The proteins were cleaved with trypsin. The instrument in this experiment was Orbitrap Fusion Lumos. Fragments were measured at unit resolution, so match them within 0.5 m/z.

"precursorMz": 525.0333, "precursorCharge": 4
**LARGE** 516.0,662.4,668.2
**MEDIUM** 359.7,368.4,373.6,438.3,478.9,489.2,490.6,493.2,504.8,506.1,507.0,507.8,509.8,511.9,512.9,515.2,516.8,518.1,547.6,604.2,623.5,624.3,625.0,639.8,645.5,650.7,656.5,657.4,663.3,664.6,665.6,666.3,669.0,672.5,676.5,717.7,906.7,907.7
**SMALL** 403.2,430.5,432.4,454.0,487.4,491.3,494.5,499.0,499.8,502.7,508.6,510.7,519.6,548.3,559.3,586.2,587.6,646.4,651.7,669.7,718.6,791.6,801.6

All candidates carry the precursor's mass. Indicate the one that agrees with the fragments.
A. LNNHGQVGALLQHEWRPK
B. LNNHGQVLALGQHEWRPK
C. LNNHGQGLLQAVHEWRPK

It is A, LNNHGQVGALLQHEWRPK.

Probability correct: 99%
Explained peaks:
* 604.2 = y9++
* 403.2 = y9+++
* 668.2 = y11++
* 717.7 = y12++
* 624.3 = y16+++
* 662.4 = y17+++
* 502.7 = b10++
* 559.3 = b11++
* 623.5 = b12++